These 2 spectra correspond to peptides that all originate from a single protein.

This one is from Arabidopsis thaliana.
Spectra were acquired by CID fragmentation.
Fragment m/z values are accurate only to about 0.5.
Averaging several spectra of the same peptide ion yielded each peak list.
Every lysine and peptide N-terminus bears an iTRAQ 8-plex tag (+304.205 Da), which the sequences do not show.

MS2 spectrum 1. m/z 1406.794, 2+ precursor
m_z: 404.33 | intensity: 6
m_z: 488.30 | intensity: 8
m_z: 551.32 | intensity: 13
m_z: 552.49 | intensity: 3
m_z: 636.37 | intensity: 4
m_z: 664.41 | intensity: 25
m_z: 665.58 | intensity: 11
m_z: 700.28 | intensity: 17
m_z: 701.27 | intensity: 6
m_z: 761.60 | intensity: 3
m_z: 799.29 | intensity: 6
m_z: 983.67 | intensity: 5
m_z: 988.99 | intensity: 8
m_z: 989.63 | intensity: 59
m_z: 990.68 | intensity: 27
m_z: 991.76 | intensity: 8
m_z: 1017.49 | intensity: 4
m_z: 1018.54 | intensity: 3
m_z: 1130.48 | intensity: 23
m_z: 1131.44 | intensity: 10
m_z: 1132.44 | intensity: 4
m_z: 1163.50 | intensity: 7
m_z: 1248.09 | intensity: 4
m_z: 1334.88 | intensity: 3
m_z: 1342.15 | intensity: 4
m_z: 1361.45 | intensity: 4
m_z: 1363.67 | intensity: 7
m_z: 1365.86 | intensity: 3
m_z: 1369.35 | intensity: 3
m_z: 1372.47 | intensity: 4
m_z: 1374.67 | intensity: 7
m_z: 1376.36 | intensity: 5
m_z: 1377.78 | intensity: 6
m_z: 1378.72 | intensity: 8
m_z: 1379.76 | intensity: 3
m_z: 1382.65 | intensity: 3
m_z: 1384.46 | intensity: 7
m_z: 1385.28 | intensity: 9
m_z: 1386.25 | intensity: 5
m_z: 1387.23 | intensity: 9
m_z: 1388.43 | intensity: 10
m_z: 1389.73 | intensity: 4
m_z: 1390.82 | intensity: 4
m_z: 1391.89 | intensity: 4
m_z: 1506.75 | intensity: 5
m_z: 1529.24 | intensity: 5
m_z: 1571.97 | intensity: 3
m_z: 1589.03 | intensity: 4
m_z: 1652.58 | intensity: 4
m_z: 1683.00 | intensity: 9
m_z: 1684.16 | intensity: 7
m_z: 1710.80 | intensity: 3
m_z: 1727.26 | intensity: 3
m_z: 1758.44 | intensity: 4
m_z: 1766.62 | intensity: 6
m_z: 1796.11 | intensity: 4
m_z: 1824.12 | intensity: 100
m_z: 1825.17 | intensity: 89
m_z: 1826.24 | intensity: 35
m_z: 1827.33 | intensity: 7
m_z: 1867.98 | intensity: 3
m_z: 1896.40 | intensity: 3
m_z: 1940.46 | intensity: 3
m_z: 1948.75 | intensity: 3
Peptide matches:
- VFLPIDPGVVLLDIAFVPDEPSR 99%
Marked peaks: y17 = 1824.12 | y17 13C = 1825.17 | b6 = 989.63 | b6 13C = 990.68 | b3 = 664.41 | y10 = 1130.48 | y6 = 700.28 | b2 = 551.32 | b3 13C = 665.58 | y10 13C = 1131.44 | b13 = 1683.00 | y4 = 488.30 | b13 13C = 1684.16 | y6 13C = 701.27 | b1 = 404.33 | y7 = 799.29 | y9 = 1017.49 | b14 = 1796.11 | a3 = 636.37 | b4 = 761.60 | b2 13C = 552.49

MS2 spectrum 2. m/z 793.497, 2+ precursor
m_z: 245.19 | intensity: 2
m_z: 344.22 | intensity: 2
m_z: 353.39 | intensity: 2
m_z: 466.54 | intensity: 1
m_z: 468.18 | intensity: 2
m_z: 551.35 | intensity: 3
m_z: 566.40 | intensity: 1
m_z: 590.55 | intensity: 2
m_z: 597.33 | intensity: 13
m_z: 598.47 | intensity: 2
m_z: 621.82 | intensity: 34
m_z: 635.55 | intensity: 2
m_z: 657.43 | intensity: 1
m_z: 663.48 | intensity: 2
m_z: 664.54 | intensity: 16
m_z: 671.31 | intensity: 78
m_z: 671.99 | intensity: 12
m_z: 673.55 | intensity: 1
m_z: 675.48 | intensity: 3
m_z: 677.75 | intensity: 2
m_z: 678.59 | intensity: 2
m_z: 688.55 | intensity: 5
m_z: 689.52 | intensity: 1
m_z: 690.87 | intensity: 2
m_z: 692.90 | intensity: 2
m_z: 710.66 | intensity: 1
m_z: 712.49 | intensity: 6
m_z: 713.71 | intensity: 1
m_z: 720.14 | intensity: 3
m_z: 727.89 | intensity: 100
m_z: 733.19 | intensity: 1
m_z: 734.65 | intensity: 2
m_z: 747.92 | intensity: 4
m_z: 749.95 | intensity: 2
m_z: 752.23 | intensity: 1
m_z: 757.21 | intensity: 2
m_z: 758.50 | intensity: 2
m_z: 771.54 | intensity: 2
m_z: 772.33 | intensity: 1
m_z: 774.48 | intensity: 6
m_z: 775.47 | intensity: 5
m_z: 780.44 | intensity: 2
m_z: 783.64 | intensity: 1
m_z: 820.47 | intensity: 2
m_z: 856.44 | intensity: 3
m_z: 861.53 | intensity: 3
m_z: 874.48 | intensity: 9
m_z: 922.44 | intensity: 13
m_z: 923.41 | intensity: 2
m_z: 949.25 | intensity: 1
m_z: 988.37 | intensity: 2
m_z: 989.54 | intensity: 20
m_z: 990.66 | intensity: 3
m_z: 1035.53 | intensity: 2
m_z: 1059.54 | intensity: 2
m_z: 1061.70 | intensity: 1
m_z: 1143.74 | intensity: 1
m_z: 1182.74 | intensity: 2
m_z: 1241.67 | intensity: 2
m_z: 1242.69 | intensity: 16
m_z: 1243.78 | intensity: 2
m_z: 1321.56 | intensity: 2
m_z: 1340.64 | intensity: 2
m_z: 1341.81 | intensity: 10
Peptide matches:
- VFLPIDPGVVLL 99%
Marked peaks: b6 = 989.54 | b9 = 1242.69 | b3 = 664.54 | y6 = 597.33 | y9 = 922.44 | b10 = 1341.81 | b5 = 874.48 | y7 = 712.49 | b2 = 551.35 | b6 13C = 990.66 | b5-H2O = 856.44 | y11 = 1182.74 | y10 = 1035.53 | y9 13C = 923.41 | y2 = 245.19 | y6 13C = 598.47 | y3 = 344.22 | b9 13C = 1243.78

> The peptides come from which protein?
Photosystem II stability/assembly factor HCF136, chloroplastic (HCF136, O82660).

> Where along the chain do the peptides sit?
VFLPIDPGVVLL (88-99), VFLPIDPGVVLLDIAFVPDEPSR (88-110).

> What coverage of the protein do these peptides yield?
23/403 residues (6%).